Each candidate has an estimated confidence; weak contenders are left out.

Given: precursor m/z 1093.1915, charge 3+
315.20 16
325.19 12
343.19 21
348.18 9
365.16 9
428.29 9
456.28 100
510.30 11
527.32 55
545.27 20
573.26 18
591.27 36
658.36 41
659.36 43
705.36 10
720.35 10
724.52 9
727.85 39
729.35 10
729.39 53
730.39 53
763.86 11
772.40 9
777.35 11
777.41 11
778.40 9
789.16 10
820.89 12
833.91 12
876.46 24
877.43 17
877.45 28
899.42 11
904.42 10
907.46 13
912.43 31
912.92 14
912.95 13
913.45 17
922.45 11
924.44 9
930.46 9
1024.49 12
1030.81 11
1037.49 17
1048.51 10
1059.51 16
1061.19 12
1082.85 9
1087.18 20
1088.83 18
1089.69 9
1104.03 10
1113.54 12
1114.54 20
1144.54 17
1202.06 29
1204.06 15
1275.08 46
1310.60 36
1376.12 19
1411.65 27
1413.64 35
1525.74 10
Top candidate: VATAIAMAFDN[Ammonia-loss]AALHGTNAPSAFQGYLDQSNK, outside chance; or VATAIAMAFDNAALHGTN[Ammonia-loss]APSAFQGYLDQSNK, outside chance
Positional isomers that this scan does not fully resolve.
Measured neutral mass: 3276.553 Da
Peak identities (first sequence): b5+ at 456.28; b6+ at 527.32; b8+ at 729.39; y24++ at 1275.08; b7+ at 658.36; y13++ at 727.85; y25++ at 1310.60; y5+ at 591.27; b19++ at 912.43; y27++ at 1411.65; b9+ at 876.46; b4+ at 343.19; parent-H2O+++ at 1087.18; y26++ at 1376.12; y5-H2O+ at 573.26; y19++ at 1024.49; b4-H2O+ at 325.19; b23++ at 1113.54; y17++ at 899.42; y14+ at 1525.74; y8+ at 924.44; a5+ at 428.29

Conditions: The sample originates from Mycobacterium phage Bxb1. The sample: material: purified phage particles; extract: SDS lysate, S-trap tryptic digest. Proteins were subjected to digestion with trypsin. MS/MS acquired on timsTOF Pro 2.